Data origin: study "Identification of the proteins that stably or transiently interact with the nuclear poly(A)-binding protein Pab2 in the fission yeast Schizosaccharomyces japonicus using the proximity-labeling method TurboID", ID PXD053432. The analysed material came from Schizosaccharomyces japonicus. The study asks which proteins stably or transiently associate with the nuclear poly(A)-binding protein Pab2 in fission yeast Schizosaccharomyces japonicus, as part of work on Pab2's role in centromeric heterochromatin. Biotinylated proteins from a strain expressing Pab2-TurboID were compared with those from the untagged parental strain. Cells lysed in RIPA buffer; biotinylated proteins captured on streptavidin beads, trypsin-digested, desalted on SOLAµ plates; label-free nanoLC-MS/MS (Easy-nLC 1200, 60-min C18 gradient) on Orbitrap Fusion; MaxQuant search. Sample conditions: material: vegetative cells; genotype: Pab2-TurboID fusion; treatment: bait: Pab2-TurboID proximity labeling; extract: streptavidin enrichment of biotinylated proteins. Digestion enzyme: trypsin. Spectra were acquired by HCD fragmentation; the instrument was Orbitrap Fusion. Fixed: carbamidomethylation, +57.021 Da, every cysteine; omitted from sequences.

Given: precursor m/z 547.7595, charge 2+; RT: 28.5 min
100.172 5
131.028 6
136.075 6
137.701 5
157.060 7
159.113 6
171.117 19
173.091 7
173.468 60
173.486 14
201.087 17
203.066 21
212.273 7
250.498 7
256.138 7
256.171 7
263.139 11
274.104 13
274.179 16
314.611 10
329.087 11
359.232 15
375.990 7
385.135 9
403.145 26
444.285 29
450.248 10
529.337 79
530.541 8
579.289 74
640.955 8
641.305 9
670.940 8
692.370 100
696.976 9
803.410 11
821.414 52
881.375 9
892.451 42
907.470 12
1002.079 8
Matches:
#1 SDAEIEQFR, 99%
Modifications: none
Elemental formula: C46H71N13O18
Monoisotopic mass: 1093.5040 Da
Error: +0.4 ppm
Cleavages seen: 5 of 8
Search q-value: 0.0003
Order taken from the database: S1-D2, Q7-R9
Fragment annotation: int. AE-28 (173.091), int. AE (201.087), b2 (203.066), b3 (274.104), b4-18 (385.135), b4 (403.145), y3 (450.248), y4 (579.289), y5 (692.370), y6-18 (803.410), y6 (821.414), y7 (892.451)